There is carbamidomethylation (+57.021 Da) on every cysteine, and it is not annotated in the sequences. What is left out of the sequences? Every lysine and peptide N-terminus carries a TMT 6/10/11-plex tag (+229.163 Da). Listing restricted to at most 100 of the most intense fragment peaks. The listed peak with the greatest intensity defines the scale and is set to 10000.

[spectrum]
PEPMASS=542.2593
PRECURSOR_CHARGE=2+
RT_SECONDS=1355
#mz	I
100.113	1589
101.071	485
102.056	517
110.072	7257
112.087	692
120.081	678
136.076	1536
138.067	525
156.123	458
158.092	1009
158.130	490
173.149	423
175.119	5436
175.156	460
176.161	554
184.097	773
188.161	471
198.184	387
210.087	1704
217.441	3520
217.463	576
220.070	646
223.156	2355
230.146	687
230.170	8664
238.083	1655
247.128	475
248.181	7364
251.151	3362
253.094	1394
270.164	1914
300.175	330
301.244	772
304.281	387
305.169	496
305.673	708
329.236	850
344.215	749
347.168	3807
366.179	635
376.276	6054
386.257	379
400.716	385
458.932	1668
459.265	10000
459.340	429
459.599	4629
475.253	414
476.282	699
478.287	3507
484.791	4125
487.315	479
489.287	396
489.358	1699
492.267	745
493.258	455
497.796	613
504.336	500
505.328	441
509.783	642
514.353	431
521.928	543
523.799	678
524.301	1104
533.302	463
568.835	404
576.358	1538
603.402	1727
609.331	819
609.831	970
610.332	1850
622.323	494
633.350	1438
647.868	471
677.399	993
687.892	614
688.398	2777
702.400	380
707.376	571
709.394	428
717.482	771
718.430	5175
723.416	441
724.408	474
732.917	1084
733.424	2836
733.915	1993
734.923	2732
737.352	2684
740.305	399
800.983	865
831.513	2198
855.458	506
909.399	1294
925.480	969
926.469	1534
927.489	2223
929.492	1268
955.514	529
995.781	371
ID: NMFDGDR
ID confidence: 0.85
PTMs: only the fixed ones | Formula: C42[13C]4H71N12[15N]O15S | Calculated mass: 1082.5018 Da | Error: +2.1 ppm | Bond coverage: 5 of 6 | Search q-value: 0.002 | Source protein: Protein phosphatase 6, regulatory subunit 2 (Ppp6r2, A0A0G2JV49) | Position in protein: 254-260 | Measured neutral mass: 1082.504 Da | Residues the ladder does not order: G5-D6
Interpreted peaks: {"imm R-17": 112.087, "imm F": 120.081, "y1-17": 158.092, "y1": 175.119, "intact tag": 230.170, "b1": 344.215, "y3": 347.168, "b2": 475.253, "b3": 622.323, "b4": 737.352, "y6": 740.305, "b6": 909.399}

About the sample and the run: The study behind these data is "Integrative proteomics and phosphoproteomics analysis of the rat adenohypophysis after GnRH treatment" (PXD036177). Organism(s): Rattus norvegicus. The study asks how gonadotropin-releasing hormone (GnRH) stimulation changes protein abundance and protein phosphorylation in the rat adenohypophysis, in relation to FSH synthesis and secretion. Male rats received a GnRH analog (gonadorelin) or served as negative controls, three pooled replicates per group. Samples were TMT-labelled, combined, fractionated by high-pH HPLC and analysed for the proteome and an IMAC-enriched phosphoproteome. Digestion: trypsin. The measurements used Q Exactive HF as the mass spectrometer and HCD for fragmentation.